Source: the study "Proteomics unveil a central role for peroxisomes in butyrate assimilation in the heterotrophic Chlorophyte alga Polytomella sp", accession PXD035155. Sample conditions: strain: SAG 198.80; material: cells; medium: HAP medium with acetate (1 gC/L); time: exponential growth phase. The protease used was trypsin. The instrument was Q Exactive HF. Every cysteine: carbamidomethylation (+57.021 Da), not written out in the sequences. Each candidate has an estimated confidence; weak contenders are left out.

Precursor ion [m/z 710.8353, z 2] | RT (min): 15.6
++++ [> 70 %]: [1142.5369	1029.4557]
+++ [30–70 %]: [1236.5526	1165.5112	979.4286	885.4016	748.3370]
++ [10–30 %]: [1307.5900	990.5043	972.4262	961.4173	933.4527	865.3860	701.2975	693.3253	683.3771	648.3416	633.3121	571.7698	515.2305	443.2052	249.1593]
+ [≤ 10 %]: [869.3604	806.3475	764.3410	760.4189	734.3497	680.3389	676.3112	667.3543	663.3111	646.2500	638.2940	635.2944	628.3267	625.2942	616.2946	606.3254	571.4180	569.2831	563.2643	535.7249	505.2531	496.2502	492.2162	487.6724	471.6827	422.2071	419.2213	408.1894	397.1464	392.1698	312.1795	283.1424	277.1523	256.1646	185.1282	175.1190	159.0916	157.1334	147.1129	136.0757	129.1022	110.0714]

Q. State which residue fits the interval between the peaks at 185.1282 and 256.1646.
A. For a gap of 71.0364, the match is alanine (A), with residue mass 71.0371.

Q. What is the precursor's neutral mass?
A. 1419.656 Da = 2 × (m/z − 1.00728).

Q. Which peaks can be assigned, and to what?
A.
635.2944: y5
764.3410: y6 +E
865.3860: y7 +T
979.4286: y8 +N
1165.5112: y9 +W
1236.5526: y10 +A
1307.5900: y11 +A
185.1282: b2 +IA
256.1646: b3 +A
961.4173: y8-H2O
157.1334: a2
443.2052: internal-AAWN
159.0916: imm W

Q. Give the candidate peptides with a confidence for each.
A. IAAWNTERETTE (0.99)